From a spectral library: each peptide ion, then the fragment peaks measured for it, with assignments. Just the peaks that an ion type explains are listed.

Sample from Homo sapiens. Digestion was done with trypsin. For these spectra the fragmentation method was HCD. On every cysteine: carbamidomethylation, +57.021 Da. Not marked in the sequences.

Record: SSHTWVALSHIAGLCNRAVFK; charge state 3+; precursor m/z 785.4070
110.071 (100.0) (H immonium), 1135.603 (79.4) (y10), 1022.050 (64.6) (y18(2+)), 971.525 (59.6) (y17(2+)), 779.407 (54.9) (parent-H2O(3+)),
878.488 (40.9) (y16(2+)), 1064.566 (39.2) (y9), 828.952 (36.3) (y15(2+)), 413.177 (32.6) (b4), 129.102 (31.5) (y1-H2O),
312.130 (31.5) (b3), 553.771 (28.7) (b10(2+)), 727.391 (28.0) (y19(3+)), 120.081 (25.1) (F immonium), 147.113 (24.7) (y1),
544.766 (23.8) (b10-H2O(2+)), 1248.687 (21.5) (y11), 294.181 (20.2) (y2), 239.114 (17.3) (int. HT), 894.462 (17.2) (y7),
294.119 (15.8) (b3-H2O), 793.430 (15.6) (y14(2+)), 951.469 (15.1) (b9-H2O), 693.375 (14.4) (y12(2+)), 969.482 (13.9) (b9),
130.086 (13.8) (y1-NH3), 736.892 (11.5) (y13(2+)), 698.324 (11.3) (b6), 599.254 (10.8) (b5), 225.099 (9.7) (int. SH),
610.316 (9.3) (b11(2+)), 395.166 (9.3) (b4-H2O), 581.241 (9.0) (b5-H2O), 882.447 (8.4) (b8), 1047.535 (8.3) (y9-NH3),
624.846 (8.3) (y11(2+))
Chance of being right: 0.99

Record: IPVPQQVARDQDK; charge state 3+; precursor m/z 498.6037
592.804 (100.0) (y10(2+)), 129.102 (19.7) (y1-H2O), 147.112 (11.8) (y1), 211.144 (11.5) (b2), 642.338 (11.0) (y11(2+)),
183.149 (8.8) (a2), 395.539 (8.7) (y10(3+)), 959.487 (8.7) (y8), 130.086 (7.9) (y1-NH3), 690.866 (7.2) (y12(2+)),
584.294 (6.8) (y10-NH3(2+)), 1184.592 (5.5) (y10), 732.361 (5.3) (y6)
Chance of being right: 0.90